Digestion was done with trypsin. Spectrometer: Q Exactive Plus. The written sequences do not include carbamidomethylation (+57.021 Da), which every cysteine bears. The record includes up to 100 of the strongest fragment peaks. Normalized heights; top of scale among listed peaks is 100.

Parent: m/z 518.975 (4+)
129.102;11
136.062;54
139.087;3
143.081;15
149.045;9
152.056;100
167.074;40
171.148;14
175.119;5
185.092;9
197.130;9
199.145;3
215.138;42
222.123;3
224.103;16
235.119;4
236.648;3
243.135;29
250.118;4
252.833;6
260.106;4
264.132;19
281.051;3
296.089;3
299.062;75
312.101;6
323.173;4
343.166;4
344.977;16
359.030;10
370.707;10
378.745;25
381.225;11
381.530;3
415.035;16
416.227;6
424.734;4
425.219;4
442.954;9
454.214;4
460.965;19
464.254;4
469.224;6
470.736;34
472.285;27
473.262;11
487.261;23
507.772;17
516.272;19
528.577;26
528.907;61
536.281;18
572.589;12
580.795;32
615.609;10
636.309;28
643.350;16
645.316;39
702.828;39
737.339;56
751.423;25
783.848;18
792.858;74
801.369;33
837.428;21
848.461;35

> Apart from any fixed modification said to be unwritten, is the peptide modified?
Yes, modified as follows: phosphorylation on S5.

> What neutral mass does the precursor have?
Take the m/z, subtract 1.00728, multiply what remains by 4, and you get 2071.871 Da.

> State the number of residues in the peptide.
16 residues in total.

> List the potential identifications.
LEMQS[+79.9663]DEECDRKPLSR, 99%

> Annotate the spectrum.
175.119 [y1] | 472.285 [y4] | 236.648 [y4++] | 378.745 [y6++] | 252.833 [y6+++] | 516.272 [y8++] | 580.795 [y9++] | 645.316 [y10++] | 702.828 [y11++] | 243.135 [b2] | 636.309 [y10-H2O++] | 737.339 [y12-H3PO4++] | 801.369 [y13-H3PO4++] | 215.138 [a2]

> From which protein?
Zinc finger protein Helios (IKZF2, Q9UKS7), residues 52 to 67.

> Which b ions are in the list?
b2.